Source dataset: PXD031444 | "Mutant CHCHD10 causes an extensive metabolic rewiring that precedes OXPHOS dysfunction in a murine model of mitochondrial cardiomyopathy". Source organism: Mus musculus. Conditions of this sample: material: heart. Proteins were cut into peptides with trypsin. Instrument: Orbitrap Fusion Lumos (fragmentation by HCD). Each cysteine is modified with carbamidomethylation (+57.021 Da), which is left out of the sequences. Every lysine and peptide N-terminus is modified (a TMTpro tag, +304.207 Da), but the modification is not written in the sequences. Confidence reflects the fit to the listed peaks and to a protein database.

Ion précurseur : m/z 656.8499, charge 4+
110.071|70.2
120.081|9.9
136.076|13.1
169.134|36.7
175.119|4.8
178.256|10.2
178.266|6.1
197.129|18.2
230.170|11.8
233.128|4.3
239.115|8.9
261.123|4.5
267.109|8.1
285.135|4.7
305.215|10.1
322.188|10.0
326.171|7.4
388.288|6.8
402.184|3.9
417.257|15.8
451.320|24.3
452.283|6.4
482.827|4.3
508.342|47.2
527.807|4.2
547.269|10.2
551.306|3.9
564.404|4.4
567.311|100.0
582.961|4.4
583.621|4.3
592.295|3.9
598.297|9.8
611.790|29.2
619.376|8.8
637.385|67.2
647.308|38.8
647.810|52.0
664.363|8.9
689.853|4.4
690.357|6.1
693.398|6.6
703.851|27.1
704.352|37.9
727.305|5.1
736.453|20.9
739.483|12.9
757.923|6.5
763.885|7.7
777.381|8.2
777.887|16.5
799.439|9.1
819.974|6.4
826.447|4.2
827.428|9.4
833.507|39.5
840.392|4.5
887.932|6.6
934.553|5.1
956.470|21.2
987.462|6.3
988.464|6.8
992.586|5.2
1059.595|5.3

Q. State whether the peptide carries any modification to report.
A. The answer is no.

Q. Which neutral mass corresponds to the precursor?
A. 2623.370 Da; that is (m/z − 1.00728) times 4.

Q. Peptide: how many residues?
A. Its length is 17 residues.

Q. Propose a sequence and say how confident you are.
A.
* FDPYEHEALFHTPVEGK [near certain]

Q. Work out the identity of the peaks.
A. 451.320 (y1+), 508.342 (y2+), 637.385 (y3+), 736.453 (y4+), 833.507 (y5+), 417.257 (y5++), 934.553 (y6+), 452.283 (b1+), 567.311 (b2+), 664.363 (b3+), 827.428 (b4+), 956.470 (b5+), 547.269 (b6++), 611.790 (b7++), 647.308 (b8++), 703.851 (b9++), 777.381 (b10++), 619.376 (y3-H2O+), 693.398 (y10-NH3++), 826.447 (y12-NH3++), 169.134 (internal-PV-CO), 197.129 (internal-PV), 233.128 (internal-PY-CO), 239.115 (internal-HT), 261.123 (internal-PY), 267.109 (internal-EH), 285.135 (internal-FH), 326.171 (internal-PVE), 727.305 (internal-PYEHEA), 110.071 (H immonium), 120.081 (F immonium), 136.076 (Y immonium), 305.215 (whole tag), 647.810 (b8++ isotope), 704.352 (b9++ isotope)

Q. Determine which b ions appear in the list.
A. b1, b2, b3, b4, b5, b6, b7, b8, b9 and b10.